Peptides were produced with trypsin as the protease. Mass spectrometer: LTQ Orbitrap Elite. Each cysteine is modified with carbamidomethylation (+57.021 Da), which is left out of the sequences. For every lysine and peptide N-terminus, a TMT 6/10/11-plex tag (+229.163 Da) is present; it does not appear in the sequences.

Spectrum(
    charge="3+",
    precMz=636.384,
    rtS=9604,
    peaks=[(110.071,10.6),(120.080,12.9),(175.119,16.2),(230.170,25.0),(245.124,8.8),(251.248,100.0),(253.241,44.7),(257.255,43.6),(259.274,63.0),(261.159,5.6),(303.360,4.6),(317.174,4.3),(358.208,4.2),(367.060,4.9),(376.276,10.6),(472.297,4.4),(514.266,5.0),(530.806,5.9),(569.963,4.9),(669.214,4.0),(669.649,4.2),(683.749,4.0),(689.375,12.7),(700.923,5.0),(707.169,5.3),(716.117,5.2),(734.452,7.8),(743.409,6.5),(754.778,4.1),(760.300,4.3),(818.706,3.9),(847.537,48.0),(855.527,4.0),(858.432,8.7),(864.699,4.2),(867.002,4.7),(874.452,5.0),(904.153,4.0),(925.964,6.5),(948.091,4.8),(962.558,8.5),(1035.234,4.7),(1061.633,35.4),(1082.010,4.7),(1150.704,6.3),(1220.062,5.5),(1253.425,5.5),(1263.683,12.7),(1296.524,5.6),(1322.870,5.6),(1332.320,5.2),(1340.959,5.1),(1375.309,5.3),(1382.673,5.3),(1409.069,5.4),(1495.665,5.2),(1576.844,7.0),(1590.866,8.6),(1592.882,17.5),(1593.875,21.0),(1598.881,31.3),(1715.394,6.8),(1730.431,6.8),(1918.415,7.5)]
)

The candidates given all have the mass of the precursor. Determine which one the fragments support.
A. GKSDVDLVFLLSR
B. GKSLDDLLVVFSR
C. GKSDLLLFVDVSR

Candidate A: GKSDVDLVFLLSR.

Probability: 0.99
Identified fragments: 175.119: y1 +R | 734.452: y6 | 847.537: y7 +L | 962.558: y8 +D | 1061.633: y9 +V | 1263.683: y11 +SD | 530.806: b6++ | 867.002: b12++ | 245.124: y2-NH3 | 358.208: y3-NH3 | 120.080: Imm-F | 230.170: tag ion